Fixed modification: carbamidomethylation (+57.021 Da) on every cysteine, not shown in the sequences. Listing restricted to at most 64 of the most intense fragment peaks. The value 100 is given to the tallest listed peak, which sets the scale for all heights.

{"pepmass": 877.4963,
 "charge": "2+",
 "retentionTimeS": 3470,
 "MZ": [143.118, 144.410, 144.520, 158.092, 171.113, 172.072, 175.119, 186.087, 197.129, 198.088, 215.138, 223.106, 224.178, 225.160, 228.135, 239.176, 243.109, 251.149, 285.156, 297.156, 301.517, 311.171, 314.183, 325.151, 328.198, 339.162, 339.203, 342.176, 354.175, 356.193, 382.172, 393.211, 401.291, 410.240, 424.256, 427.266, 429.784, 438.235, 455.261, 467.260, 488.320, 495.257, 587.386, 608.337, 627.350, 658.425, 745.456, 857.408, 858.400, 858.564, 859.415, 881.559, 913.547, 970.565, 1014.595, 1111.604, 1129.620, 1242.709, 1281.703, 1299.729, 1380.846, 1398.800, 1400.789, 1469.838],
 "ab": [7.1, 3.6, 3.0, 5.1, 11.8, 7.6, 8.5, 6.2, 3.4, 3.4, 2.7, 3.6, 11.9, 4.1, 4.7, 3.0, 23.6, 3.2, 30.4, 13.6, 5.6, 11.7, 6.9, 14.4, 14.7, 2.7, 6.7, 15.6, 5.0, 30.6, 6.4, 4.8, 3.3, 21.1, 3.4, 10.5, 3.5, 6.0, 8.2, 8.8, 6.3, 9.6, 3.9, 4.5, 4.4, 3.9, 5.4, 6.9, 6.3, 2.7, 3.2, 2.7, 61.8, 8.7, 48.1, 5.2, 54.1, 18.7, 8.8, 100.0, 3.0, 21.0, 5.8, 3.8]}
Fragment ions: y1 (175.119), y3 (401.291), y4 (488.320), y5 (587.386), y6 (658.425), y7 (745.456), y9 (913.547), y10 (1014.595), y11 (1129.620), y12 (1242.709), y13 (1299.729), y14 (1398.800), y15 (1469.838), b2 (171.113), b3 (285.156), b4 (356.193), b5 (455.261), y1-NH3 (158.092), y11-H2O (1111.604), b4-NH3 (339.162), b5-NH3 (438.235), b6-NH3 (495.257), b7-NH3 (608.337), a2 (143.118), a4 (328.198), a5 (427.266), GN internal (172.072), NA internal (186.087), AVG internal (228.135), GNA internal (243.109), GNAV internal (342.176)
Proposed peptide: IGNAVGLDTPASAVSLLR
Certainty: confident, 99%
Mods: none
Monoisotopic mass: 1752.9734 Da
Share of listed intensity explained: 72%
Cleavages seen: 14 of 17
From protein: Cobaltochelatase subunit CobN (cobN, A0ABY6I545)
Taxon: Streptomyces peucetius
Neutral mass: 1752.978 Da
Order not fixed by the main ion series: I1-G2, P10-A11

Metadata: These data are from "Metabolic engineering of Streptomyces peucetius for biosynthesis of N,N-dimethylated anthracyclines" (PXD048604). Sample organism: Streptomyces peucetius subsp. caesius. Proteins were cut into peptides with trypsin. The fragmentation method was HCD, and the measurements were made on Q Exactive HF.